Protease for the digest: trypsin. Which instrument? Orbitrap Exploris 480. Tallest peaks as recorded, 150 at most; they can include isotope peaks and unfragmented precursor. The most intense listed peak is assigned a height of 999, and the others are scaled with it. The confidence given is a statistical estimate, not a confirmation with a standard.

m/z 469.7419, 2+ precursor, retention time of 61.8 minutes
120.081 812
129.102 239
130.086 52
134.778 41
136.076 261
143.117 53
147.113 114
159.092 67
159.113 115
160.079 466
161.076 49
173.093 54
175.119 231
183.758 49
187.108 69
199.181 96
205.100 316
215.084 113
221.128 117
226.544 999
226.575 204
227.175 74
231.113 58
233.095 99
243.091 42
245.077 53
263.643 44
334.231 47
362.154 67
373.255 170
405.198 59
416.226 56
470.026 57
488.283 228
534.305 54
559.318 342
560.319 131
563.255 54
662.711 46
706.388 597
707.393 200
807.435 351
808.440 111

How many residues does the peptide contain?
Its length is 8 residues.

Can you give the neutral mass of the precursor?
Subtract 1.00728 from the m/z and multiply the result by 2: 937.469 Da.

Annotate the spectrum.
175.119 y1, 373.255 y3, 488.283 y4, 559.318 y5, 706.388 y6, 807.435 y7, 233.095 b2, 215.084 b2-H2O, 362.154 b3-H2O, 205.100 a2, 120.081 F immonium, 560.319 y5 isotope, 707.393 y6 isotope, 808.440 y7 isotope

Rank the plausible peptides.
MTFADVVR
ID confidence: confident
Competing matches: none close

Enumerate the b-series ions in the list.
b2.